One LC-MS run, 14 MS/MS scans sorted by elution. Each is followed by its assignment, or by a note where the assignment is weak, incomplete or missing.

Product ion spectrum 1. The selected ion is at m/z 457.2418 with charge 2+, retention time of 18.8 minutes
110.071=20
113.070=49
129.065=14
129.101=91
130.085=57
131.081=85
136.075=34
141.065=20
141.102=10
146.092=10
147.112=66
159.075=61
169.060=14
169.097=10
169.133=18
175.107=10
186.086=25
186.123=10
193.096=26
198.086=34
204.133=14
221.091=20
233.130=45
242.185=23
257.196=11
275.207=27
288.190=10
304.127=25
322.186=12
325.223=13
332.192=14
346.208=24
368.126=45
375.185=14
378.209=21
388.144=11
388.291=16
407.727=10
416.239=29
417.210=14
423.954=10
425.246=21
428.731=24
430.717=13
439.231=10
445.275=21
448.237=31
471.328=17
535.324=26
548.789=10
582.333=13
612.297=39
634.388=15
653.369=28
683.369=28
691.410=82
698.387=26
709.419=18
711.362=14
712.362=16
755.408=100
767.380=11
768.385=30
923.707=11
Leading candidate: GTGYM[Oxidation]LKK
Estimated probability: 0.99
Formula: C40H68N10O12S | Cleavages seen: 7 of 7
Assigned peaks:
  129.101 y(1)-H2O
  130.085 y(1)-NH3
  131.081 a(2)
  136.075 Y immonium
  141.065 b(2)-H2O
  147.112 y(1)
  159.075 b(2)
  198.086 b(3)-H2O
  257.196 y(2)-H2O
  275.207 y(2)
  346.208 y(6)-CH4SO++
  368.126 internal GYM[Oxidation]
  375.185 b(7)-H2O++
  378.209 y(6)++
  388.291 y(3)
  425.246 p-CH4SO++
  428.731 y(7)++
  448.237 p-H2O++
  471.328 y(4)-CH4SO
  535.324 y(4)
  634.388 y(5)-CH4SO
  691.410 y(6)-CH4SO
  698.387 y(5)
  755.408 y(6)
Apparently also in the isolation window: M[Oxidation]IAHLQGK/2 at m/z 457.25, with y(2) 204.133, y(3) 332.192, y(4) 445.275, y(5) 582.333, y(6) 653.369, b(7) 767.380

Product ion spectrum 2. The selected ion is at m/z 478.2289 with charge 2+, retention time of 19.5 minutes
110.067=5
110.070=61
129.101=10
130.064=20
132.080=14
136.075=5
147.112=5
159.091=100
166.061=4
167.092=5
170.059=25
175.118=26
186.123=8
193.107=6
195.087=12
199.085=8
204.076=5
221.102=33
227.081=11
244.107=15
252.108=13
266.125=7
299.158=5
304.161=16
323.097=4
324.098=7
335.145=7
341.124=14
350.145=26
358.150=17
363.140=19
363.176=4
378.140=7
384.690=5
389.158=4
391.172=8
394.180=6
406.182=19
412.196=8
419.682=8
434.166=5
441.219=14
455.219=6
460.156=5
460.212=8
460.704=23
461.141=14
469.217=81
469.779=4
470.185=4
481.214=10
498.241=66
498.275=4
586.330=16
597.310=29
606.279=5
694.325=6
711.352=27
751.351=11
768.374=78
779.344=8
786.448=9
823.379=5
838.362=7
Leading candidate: not identified

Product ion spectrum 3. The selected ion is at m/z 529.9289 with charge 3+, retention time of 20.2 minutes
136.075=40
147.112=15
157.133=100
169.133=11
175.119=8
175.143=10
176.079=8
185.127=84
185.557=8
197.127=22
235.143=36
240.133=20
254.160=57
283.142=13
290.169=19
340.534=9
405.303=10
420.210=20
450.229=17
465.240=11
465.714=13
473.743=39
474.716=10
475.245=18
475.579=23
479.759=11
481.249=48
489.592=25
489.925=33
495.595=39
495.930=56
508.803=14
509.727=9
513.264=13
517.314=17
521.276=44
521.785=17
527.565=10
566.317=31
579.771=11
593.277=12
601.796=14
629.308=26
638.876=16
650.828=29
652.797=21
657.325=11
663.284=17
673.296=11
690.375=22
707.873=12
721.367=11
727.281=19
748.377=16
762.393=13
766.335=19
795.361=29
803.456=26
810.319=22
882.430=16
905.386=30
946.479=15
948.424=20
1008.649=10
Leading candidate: none found

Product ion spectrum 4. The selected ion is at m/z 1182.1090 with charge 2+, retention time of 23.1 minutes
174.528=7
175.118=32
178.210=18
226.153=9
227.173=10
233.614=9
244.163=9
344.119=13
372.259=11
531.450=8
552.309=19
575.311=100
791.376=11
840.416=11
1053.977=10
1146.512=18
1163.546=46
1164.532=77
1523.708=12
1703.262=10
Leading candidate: unassigned

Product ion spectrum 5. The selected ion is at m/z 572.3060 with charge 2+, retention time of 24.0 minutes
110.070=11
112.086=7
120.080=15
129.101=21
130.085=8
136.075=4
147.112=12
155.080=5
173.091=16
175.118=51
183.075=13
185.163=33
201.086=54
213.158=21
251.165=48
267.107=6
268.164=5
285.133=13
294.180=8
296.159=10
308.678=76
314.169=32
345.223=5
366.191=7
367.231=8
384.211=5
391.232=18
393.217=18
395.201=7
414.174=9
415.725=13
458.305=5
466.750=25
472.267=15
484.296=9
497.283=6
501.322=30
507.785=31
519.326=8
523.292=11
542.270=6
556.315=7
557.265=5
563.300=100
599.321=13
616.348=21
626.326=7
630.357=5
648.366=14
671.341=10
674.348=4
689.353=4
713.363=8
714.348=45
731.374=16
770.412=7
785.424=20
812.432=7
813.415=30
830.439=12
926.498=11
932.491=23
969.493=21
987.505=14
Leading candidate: EALVDDAVRR
Estimated probability: 0.99
Formula: C47H82N16O17 | Cleavages seen: 7 of 9
Assigned peaks:
  112.086 R-NH3 immonium
  173.091 a(2)
  175.118 y(1)
  183.075 b(2)-H2O
  201.086 b(2)
  296.159 b(3)-H2O
  308.678 y(5)++
  314.169 b(3)
  366.191 y(6)++
  415.725 y(7)++
  472.267 y(8)++
  484.296 y(4)-NH3
  501.322 y(4)
  507.785 y(9)++
  563.300 p-H2O++
  599.321 y(5)-NH3
  616.348 y(5)
  713.363 y(6)-H2O
  714.348 y(6)-NH3
  731.374 y(6)
  812.432 y(7)-H2O
  813.415 y(7)-NH3
  830.439 y(7)
  926.498 y(8)-NH3
  969.493 b(9)
Apparently also in the isolation window: VLFHEKPFK/2 at m/z 572.83, with y(1) 147.112, b(2) 213.158, y(2) 294.180, y(3) 391.232, b(4) 497.283, y(4) 519.326, b(5) 626.326, y(5) 648.366, y(6) 785.424, y(7) 932.491

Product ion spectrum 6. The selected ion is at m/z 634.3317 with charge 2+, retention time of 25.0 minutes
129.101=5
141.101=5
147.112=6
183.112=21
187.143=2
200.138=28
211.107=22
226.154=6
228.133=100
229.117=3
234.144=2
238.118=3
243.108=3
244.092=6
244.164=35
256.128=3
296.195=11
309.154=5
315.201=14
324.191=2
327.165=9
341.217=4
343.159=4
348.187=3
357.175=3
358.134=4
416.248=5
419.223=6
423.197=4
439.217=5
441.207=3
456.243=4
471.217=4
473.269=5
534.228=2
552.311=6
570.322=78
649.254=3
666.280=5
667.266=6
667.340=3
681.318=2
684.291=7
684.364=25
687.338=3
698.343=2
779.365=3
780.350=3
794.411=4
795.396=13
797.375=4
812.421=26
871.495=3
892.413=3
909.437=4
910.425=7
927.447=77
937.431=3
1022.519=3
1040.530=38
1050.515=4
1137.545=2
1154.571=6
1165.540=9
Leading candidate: LNIKHEEQEK
Estimated probability: 0.65
Assigned peaks:
  129.101 y(1)-H2O
  147.112 y(1)
  200.138 a(2)
  211.107 b(2)-NH3
  228.133 b(2)
  324.191 b(3)-NH3
  341.217 b(3)
  909.437 y(7)-H2O
  910.425 y(7)-NH3
  927.447 y(7)
  1022.519 y(8)-H2O
  1040.530 y(8)
  1137.545 y(9)-NH3
  1154.571 y(9)

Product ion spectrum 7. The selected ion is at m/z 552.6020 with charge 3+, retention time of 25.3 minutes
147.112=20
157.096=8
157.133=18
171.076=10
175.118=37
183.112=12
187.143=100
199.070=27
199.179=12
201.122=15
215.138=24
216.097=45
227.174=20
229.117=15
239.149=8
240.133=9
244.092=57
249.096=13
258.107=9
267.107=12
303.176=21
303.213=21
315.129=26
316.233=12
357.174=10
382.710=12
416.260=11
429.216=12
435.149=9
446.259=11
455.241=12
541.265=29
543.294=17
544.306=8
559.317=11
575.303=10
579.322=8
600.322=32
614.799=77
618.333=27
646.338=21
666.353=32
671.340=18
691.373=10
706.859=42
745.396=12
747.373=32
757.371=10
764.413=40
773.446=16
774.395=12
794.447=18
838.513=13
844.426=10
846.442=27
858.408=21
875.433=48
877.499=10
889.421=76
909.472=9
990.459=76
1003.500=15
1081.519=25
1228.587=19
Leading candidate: no reliable match

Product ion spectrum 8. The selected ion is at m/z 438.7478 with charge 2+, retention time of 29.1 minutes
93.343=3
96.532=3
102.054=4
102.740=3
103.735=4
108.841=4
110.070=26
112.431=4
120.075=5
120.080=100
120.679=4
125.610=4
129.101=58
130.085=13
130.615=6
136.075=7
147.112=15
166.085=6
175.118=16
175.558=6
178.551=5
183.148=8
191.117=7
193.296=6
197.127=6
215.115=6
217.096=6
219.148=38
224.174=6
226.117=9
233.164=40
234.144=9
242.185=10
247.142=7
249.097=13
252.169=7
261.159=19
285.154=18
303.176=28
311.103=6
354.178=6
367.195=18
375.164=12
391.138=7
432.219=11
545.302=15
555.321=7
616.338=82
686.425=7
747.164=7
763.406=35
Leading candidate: IFALEQR
Estimated probability: 0.98
Formula: C40H65N11O11 | Cleavages seen: 6 of 6
Assigned peaks:
  102.054 E immonium
  120.080 F immonium
  175.118 y(1)
  233.164 a(2)
  261.159 b(2)
  303.176 y(2)
  432.219 y(3)
  545.302 y(4)
  616.338 y(5)
  763.406 y(6)

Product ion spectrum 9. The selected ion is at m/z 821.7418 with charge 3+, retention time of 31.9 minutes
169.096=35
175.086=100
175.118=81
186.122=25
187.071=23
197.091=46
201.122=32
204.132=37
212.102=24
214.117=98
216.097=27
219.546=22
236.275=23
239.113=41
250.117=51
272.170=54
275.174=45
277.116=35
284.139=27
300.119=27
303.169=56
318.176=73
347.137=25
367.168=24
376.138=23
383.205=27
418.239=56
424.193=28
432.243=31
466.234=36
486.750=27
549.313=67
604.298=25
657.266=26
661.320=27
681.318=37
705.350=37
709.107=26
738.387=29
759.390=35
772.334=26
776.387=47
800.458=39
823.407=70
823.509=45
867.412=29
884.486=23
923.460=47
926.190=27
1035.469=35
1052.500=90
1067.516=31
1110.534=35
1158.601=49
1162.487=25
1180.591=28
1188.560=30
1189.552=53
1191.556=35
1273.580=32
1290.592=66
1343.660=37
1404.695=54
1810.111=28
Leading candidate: VNYNNTQILLTHGQSVSFENGK
Estimated probability: 0.90
Formula: C107H167N31O36 | Cleavages seen: 8 of 21
Assigned peaks:
  186.122 a(2)
  197.091 b(2)-NH3
  204.132 y(2)
  214.117 b(2)
  318.176 y(3)
  424.193 internal THGQ
  681.318 y(6)
  867.412 y(8)
  1035.469 y(10)-NH3
  1052.500 y(10)
  1189.552 y(11)
  1273.580 y(12)-NH3
  1290.592 y(12)

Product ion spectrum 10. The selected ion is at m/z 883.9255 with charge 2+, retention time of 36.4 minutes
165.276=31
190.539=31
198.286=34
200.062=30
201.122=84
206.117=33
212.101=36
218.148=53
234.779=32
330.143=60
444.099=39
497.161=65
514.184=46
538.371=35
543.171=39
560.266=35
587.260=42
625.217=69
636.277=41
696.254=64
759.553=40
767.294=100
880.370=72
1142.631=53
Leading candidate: no reliable match

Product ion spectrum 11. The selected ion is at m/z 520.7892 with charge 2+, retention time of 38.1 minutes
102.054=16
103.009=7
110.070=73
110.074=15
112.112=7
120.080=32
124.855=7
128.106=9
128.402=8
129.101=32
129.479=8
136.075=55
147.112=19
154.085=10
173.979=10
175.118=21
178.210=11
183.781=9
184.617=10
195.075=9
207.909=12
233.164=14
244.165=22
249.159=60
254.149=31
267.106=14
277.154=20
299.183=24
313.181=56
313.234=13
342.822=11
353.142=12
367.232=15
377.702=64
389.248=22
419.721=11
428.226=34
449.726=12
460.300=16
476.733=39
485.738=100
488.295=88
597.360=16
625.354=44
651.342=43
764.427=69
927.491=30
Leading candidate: IYLFDTIR
Estimated probability: 0.85
Formula: C50H77N11O13 | Cleavages seen: 5 of 7
Assigned peaks:
  120.080 F immonium
  136.075 Y immonium
  175.118 y(1)
  249.159 a(2)
  277.154 b(2)
  389.248 y(3)
  651.342 y(5)
  764.427 y(6)
  927.491 y(7)

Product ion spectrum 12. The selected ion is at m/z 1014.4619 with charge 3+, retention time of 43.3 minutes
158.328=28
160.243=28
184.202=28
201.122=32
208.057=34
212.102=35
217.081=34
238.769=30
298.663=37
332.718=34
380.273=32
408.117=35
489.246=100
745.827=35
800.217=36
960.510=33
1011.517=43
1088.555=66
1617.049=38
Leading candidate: unknown

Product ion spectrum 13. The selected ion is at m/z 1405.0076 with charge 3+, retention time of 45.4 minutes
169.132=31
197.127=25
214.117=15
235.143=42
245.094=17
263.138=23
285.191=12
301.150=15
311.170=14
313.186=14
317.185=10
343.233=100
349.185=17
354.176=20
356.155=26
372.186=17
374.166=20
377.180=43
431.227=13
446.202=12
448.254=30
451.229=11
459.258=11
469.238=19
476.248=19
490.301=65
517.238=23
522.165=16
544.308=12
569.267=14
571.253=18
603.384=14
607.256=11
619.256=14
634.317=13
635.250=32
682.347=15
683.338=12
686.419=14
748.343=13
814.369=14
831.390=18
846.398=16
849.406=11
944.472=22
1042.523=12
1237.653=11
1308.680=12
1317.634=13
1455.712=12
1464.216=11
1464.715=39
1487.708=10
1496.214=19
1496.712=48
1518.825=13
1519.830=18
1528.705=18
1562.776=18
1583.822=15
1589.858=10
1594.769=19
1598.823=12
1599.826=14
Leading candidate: no peptide assigned

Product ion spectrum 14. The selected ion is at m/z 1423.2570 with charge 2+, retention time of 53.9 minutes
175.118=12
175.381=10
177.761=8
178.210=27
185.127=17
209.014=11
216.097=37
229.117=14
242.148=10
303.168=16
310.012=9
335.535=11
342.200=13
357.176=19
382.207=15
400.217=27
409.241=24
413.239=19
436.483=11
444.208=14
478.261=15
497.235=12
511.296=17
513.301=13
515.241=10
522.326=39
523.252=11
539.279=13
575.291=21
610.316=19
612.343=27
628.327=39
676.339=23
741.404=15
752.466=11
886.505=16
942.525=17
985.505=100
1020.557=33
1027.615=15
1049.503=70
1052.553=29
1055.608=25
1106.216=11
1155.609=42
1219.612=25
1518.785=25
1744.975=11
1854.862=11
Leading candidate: unknown

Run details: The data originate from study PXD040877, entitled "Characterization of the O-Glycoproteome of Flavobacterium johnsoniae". Derived from Flavobacterium johnsoniae UW101. Sample conditions: strain: UW101; material: soluble fraction; extract: SDS-PAGE gel bands, trypsin digest. Proteins were cut into peptides with trypsin. Spectrometer: Orbitrap Fusion Lumos.